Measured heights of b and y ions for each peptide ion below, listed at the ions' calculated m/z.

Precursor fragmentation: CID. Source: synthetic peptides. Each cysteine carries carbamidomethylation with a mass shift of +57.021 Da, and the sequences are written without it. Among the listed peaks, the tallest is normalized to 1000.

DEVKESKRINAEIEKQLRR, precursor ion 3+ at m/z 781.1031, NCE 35
{245.077, 61} <b2>
{286.685, 3} <y4++>
{331.220, 17} <y2>
{344.145, 25} <b3>
{350.732, 188} <y5++>
{415.254, 21} <y6++>
{444.304, 37} <y3>
{471.796, 367} <y7++>
{472.240, 367} <b4>
{536.317, 23} <y8++>
{543.301, 37} <b9++>
{571.836, 31} <y9++>
{572.363, 61} <y4>
{600.323, 35} <b10++>
{601.283, 85} <b5>
{628.857, 41} <y10++>
{685.399, 164} <y11++>
{688.315, 98} <b6>
{700.362, 846} <b12++>
{700.458, 846} <y5>
{756.904, 147} <b13++>
{763.450, 246} <y12++>
{816.410, 41} <b7>
{821.426, 82} <b14++>
{827.497, 56} <y13++>
{829.500, 67} <y6>
{871.013, 242} <y14++>
{885.473, 88} <b15++>
{935.534, 100} <y15++>
{942.584, 84} <y7>
{949.503, 74} <b16++>
{972.511, 57} <b8>
{999.582, 139} <y16++>
{1006.045, 136} <b17++>
{1049.116, 42} <y17++>
{1084.095, 1000} <b18++>
{1113.637, 4} <y18++>
{1142.664, 12} <y9>
{1199.638, 12} <b10>
{1256.707, 10} <y10>
{1270.675, 15} <b11>
{1369.791, 7} <y11>
{1399.718, 85} <b12>
{1512.802, 6} <b13>
{1525.892, 5} <y12>
{1641.844, 56} <b14>
{1769.939, 2} <b15>
{1897.998, 1} <b16>

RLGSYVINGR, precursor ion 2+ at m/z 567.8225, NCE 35
{175.119, 164} <y1>
{232.140, 78} <y2>
{270.192, 67} <b2>
{279.672, 9} <y5++>
{289.158, 12} <b5++>
{327.214, 36} <b3>
{338.692, 15} <b6++>
{346.183, 114} <y3>
{361.203, 13} <y6++>
{414.246, 72} <b4>
{433.230, 6} <y8++>
{459.267, 224} <y4>
{480.767, 36} <b9++>
{558.336, 331} <y5>
{577.309, 214} <b5>
{676.378, 923} <b6>
{721.399, 151} <y6>
{789.462, 816} <b7>
{808.431, 101} <y7>
{865.453, 665} <y8>
{903.505, 382} <b8>
{960.526, 443} <b9>
{978.537, 1000} <y9>

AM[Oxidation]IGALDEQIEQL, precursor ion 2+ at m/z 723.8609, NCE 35
{219.080, 21} <b2>
{260.160, 135} <y2>
{332.164, 123} <b3>
{389.185, 245} <b4>
{389.203, 245} <y3>
{460.222, 217} <b5>
{502.287, 199} <y4>
{573.307, 771} <b6>
{630.346, 218} <y5>
{688.333, 287} <b7>
{759.388, 150} <y6>
{817.376, 237} <b8>
{874.415, 563} <y7>
{945.435, 400} <b9>
{987.499, 154} <y8>
{1058.519, 1000} <b10>
{1058.536, 1000} <y9>
{1115.558, 277} <y10>
{1187.561, 503} <b11>
{1228.642, 13} <y11>
{1315.620, 92} <b12>

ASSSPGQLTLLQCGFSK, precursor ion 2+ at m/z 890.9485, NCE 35
{333.140, 7} <b4>
{381.213, 10} <y3>
{430.193, 2} <b5>
{438.235, 47} <y4>
{476.750, 1} <y8++>
{487.215, 2} <b6>
{527.273, 1} <y9++>
{583.816, 1} <y10++>
{598.265, 184} <y5>
{615.273, 17} <b7>
{647.845, 5} <y11++>
{676.356, 11} <y12++>
{724.882, 1000} <y13++>
{726.324, 259} <y6>
{728.357, 62} <b8>
{768.398, 208} <y14++>
{811.914, 97} <y15++>
{829.405, 40} <b9>
{839.408, 281} <y7>
{855.430, 17} <y16++>
{942.489, 58} <b10>
{952.492, 168} <y8>
{1053.540, 343} <y9>
{1055.573, 82} <b11>
{1166.624, 229} <y10>
{1183.632, 58} <b12>
{1294.682, 30} <y11>
{1343.662, 26} <b13>
{1351.704, 42} <y12>
{1400.684, 12} <b14>
{1448.757, 176} <y13>
{1535.789, 6} <y14>
{1547.752, 43} <b15>
{1622.821, 2} <y15>
{1634.784, 11} <b16>

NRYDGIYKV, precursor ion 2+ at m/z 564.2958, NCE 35
{246.181, 131} <y2>
{271.151, 19} <b2>
{275.124, 21} <b4++>
{290.179, 1} <y5++>
{347.692, 2} <y6++>
{360.177, 3} <b6++>
{409.245, 129} <y3>
{429.224, 1} <y7++>
{434.215, 15} <b3>
{441.709, 7} <b7++>
{507.274, 14} <y8++>
{522.329, 10} <y4>
{549.242, 288} <b4>
{579.350, 149} <y5>
{606.263, 43} <b5>
{694.377, 6} <y6>
{719.347, 694} <b6>
{857.440, 15} <y7>
{882.410, 1000} <b7>
{1010.505, 59} <b8>

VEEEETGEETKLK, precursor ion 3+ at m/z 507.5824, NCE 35
{147.113, 2} <y1>
{194.650, 1} <y3++>
{229.118, 162} <b2>
{245.173, 6} <y4++>
{260.197, 12} <y2>
{358.161, 16} <b3>
{374.216, 3} <y6++>
{388.292, 13} <y3>
{487.203, 8} <b4>
{489.340, 23} <y4>
{517.772, 35} <y9++>
{616.246, 23} <b5>
{618.382, 38} <y5>
{631.275, 2} <b11++>
{687.817, 5} <b12++>
{711.336, 1000} <y12++>
{717.294, 8} <b6>
{747.425, 10} <y6>
{774.315, 5} <b7>
{804.446, 28} <y7>
{903.358, 4} <b8>
{905.494, 18} <y8>
{1032.400, 2} <b9>
{1034.536, 10} <y9>
{1133.448, 1} <b10>
{1163.579, 2} <y10>
{1261.543, 1} <b11>

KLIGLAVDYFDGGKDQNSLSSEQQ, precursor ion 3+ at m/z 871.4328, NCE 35
{275.135, 32} <y2>
{348.244, 1} <b7++>
{355.270, 13} <b3>
{404.178, 22} <y3>
{405.758, 1} <b8++>
{412.292, 4} <b4>
{487.289, 3} <b9++>
{491.210, 72} <y4>
{525.376, 61} <b5>
{578.242, 229} <y5>
{596.413, 30} <b6>
{618.337, 17} <b11++>
{632.294, 19} <y11++>
{646.848, 3} <b12++>
{660.805, 14} <y12++>
{675.359, 8} <b13++>
{689.316, 72} <y13++>
{691.326, 79} <y6>
{695.481, 63} <b7>
{739.406, 81} <b14++>
{746.829, 31} <y14++>
{778.358, 94} <y7>
{796.920, 62} <b15++>
{810.508, 54} <b8>
{820.363, 37} <y15++>
{860.949, 98} <b16++>
{892.401, 42} <y8>
{901.895, 28} <y16++>
{917.970, 227} <b17++>
{959.409, 43} <y17++>
{961.486, 204} <b18++>
{973.572, 45} <b9>
{1018.028, 1000} <b19++>
{1020.459, 99} <y9>
{1044.461, 45} <y19++>
{1061.544, 474} <b20++>
{1101.003, 2} <y20++>
{1105.060, 181} <b21++>
{1120.640, 56} <b10>
{1129.514, 42} <y21++>
{1135.486, 49} <y10>
{1169.582, 548} <b22++>
{1186.056, 16} <y22++>
{1233.611, 630} <b23++>
{1235.667, 126} <b11>
{1242.598, 9} <y23++>
{1263.581, 6} <y11>
{1292.688, 10} <b12>
{1320.603, 4} <y12>
{1349.710, 22} <b13>
{1377.624, 7} <y13>
{1477.805, 2} <b14>
{1492.651, 8} <y14>
{1592.832, 2} <b15>

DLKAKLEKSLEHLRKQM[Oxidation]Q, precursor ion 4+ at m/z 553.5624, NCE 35
{179.110, 5} <b3++>
{186.120, 8} <b5+++>
{214.629, 5} <b4++>
{229.118, 94} <b2>
{236.127, 9} <y5+++>
{294.112, 64} <y2>
{309.527, 16} <b8+++>
{319.508, 11} <y7+++>
{335.218, 27} <b6++>
{338.538, 21} <b9+++>
{353.687, 31} <y5++>
{357.213, 39} <b3>
{362.522, 10} <y8+++>
{376.233, 22} <b10+++>
{399.740, 39} <b7++>
{400.217, 40} <y9+++>
{410.229, 80} <y6++>
{419.247, 32} <b11+++>
{422.170, 128} <y3>
{428.250, 102} <b4>
{429.228, 77} <y10+++>
{463.787, 181} <b8++>
{464.933, 201} <b12+++>
{471.926, 281} <y11+++>
{478.758, 528} <y7++>
{502.628, 102} <b13+++>
{507.303, 85} <b9++>
{550.265, 1} <y4>
{554.661, 9} <b14+++>
{556.345, 20} <b5>
{563.845, 31} <b10++>
{595.333, 181} <y14+++>
{599.822, 275} <y9++>
{628.366, 324} <b11++>
{643.338, 1000} <y10++>
{669.429, 136} <b6>
{689.058, 745} <b17+++>
{699.405, 209} <y17+++>
{706.366, 144} <y5>
{707.385, 550} <y11++>
{753.438, 24} <b13++>
{771.906, 234} <y12++>
{798.472, 76} <b7>
{819.451, 76} <y6>
{828.448, 240} <y13++>
{831.489, 15} <b14++>
{892.496, 58} <y14++>
{895.536, 35} <b15++>
{926.567, 13} <b8>
{928.015, 85} <y15++>
{956.509, 12} <y7>
{959.565, 12} <b16++>
{1013.599, 5} <b9>
{1085.552, 7} <y8>
{1198.636, 1} <y9>
{1255.726, 4} <b11>
{1285.668, 1} <y10>
{1413.763, 1} <y11>

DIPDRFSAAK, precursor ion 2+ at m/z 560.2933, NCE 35
{218.150, 15} <y2>
{229.118, 23} <b2>
{262.147, 1} <y5++>
{289.187, 8} <y3>
{326.171, 5} <b3>
{340.198, 52} <y6++>
{376.219, 8} <y4>
{397.711, 6} <y7++>
{416.203, 2} <b7++>
{441.198, 3} <b4>
{446.238, 737} <y8++>
{451.722, 4} <b8++>
{487.241, 6} <b9++>
{502.780, 1000} <y9++>
{523.287, 13} <y5>
{597.299, 7} <b5>
{679.389, 72} <y6>
{744.367, 7} <b6>
{794.416, 17} <y7>
{831.400, 12} <b7>
{891.468, 253} <y8>
{902.437, 42} <b8>
{973.474, 102} <b9>

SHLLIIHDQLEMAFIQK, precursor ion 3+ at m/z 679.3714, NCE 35
{225.098, 79} <b2>
{226.137, 40} <b4++>
{268.166, 4} <y4++>
{275.171, 14} <y2>
{338.182, 134} <b3>
{339.221, 72} <b6++>
{369.204, 22} <y6++>
{388.255, 17} <y3>
{451.266, 55} <b4>
{465.264, 42} <b8++>
{490.268, 23} <y8++>
{529.293, 82} <b9++>
{535.324, 75} <y4>
{554.297, 33} <y9++>
{564.350, 90} <b5>
{585.835, 100} <b10++>
{606.361, 132} <y5>
{650.356, 376} <b11++>
{715.877, 156} <b12++>
{736.882, 230} <y12++>
{737.401, 230} <y6>
{751.395, 204} <b13++>
{793.424, 130} <y13++>
{814.493, 52} <b7>
{824.929, 164} <b14++>
{849.966, 456} <y14++>
{866.444, 143} <y7>
{881.471, 108} <b15++>
{906.508, 1000} <y15++>
{929.520, 107} <b8>
{945.501, 54} <b16++>
{975.037, 30} <y16++>
{979.528, 53} <y8>
{1057.579, 34} <b9>
{1107.587, 19} <y9>
{1170.663, 18} <b10>
{1222.614, 62} <y10>
{1299.706, 8} <b11>
{1359.673, 16} <y11>
{1472.757, 5} <y12>

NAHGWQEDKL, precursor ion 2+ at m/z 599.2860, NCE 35
{186.087, 4} <b2>
{260.197, 54} <y2>
{323.146, 52} <b3>
{375.224, 65} <y3>
{380.168, 12} <b4>
{412.178, 6} <b7++>
{438.217, 2} <y7++>
{469.691, 28} <b8++>
{504.266, 31} <y4>
{506.746, 1000} <y8++>
{533.739, 174} <b9++>
{542.265, 158} <y9++>
{566.247, 60} <b5>
{632.325, 88} <y5>
{694.306, 86} <b6>
{818.404, 58} <y6>
{823.348, 161} <b7>
{875.426, 221} <y7>
{938.375, 222} <b8>
{1012.485, 63} <y8>
{1066.470, 20} <b9>
{1083.522, 3} <y9>

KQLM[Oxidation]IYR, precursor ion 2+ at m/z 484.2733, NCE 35
{175.119, 81} <y1>
{257.161, 51} <b2>
{259.144, 3} <b4++>
{299.655, 11} <y4++>
{315.686, 3} <b5++>
{338.182, 122} <y2>
{356.197, 4} <y5++>
{370.245, 35} <b3>
{420.226, 53} <y6++>
{451.266, 115} <y3>
{517.280, 19} <b4>
{598.302, 148} <y4>
{630.364, 50} <b5>
{711.386, 669} <y5>
{793.428, 81} <b6>
{839.444, 1000} <y6>

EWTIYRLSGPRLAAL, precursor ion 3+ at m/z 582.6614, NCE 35
{203.139, 84} <y2>
{272.184, 2} <y5++>
{274.176, 8} <y3>
{316.129, 44} <b2>
{320.711, 39} <y6++>
{349.221, 39} <y7++>
{387.260, 14} <y4>
{392.737, 35} <y8++>
{417.177, 39} <b3>
{425.216, 12} <b6++>
{449.279, 22} <y9++>
{481.758, 21} <b7++>
{525.274, 44} <b8++>
{527.330, 362} <y10++>
{530.261, 37} <b4>
{543.361, 39} <y5>
{602.311, 7} <b10++>
{608.862, 1000} <y11++>
{640.414, 183} <y6>
{665.404, 188} <y12++>
{680.362, 6} <b11++>
{693.324, 12} <b5>
{697.436, 237} <y7>
{715.928, 363} <y13++>
{736.904, 13} <b12++>
{772.423, 63} <b13++>
{784.468, 143} <y8>
{807.941, 149} <b14++>
{808.967, 161} <y14++>
{849.425, 17} <b6>
{897.552, 34} <y9>
{962.509, 5} <b7>
{1049.542, 3} <b8>

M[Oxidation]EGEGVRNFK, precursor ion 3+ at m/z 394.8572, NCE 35
{147.113, 9} <y1>
{147.594, 9} <y2++>
{277.085, 85} <b2>
{282.666, 142} <y4++>
{294.181, 9} <y2>
{332.200, 105} <y5++>
{334.107, 11} <b3>
{360.711, 155} <y6++>
{388.174, 38} <b7++>
{408.224, 33} <y3>
{425.233, 35} <y7++>
{445.195, 34} <b8++>
{453.743, 1000} <y8++>
{463.149, 32} <b4>
{518.265, 283} <y9++>
{518.729, 283} <b9++>
{520.171, 5} <b5>
{564.325, 4} <y4>
{619.239, 3} <b6>
{663.394, 1} <y5>
{720.415, 1} <y6>
{889.383, 2} <b8>